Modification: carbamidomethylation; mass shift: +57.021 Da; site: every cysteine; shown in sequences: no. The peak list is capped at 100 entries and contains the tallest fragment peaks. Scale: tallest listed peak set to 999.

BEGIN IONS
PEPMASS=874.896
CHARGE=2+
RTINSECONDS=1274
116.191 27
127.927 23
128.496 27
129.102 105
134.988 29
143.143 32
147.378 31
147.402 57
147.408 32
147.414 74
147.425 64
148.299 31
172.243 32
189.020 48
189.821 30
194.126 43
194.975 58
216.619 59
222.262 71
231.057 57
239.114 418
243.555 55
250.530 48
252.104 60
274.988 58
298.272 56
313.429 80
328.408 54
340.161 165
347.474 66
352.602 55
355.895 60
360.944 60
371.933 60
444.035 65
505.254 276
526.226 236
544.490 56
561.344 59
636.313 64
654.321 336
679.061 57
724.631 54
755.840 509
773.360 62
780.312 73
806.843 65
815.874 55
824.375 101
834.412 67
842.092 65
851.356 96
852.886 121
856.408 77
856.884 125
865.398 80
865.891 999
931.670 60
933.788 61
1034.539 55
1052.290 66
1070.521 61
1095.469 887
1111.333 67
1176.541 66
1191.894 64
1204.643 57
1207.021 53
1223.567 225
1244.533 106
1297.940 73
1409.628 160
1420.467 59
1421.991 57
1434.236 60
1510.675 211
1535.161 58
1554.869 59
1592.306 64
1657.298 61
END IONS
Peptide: THTGEKPFACDICGR
Estimated probability: 99%
Elemental formula: C72H113N23O24S2; Bond coverage: 8 of 14; Neutral mass: 1747.777 Da
Matched peaks: 865.891 parent-H2O++ | 1095.469 y9 | 755.840 y13++ | 239.114 b2 | 654.321 b6 | 505.254 y4 | 526.226 b5 | 1223.567 y10 | 1510.675 y13 | 340.161 b3 | 1409.628 y12 | 1244.533 b11 | 824.375 y14++ | 851.356 y7 | 780.312 y6 | 636.313 b6-H2O

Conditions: Recorded for this sample: run type: standard. Fragmentation = HCD. Origin: chemical peptide synthesis.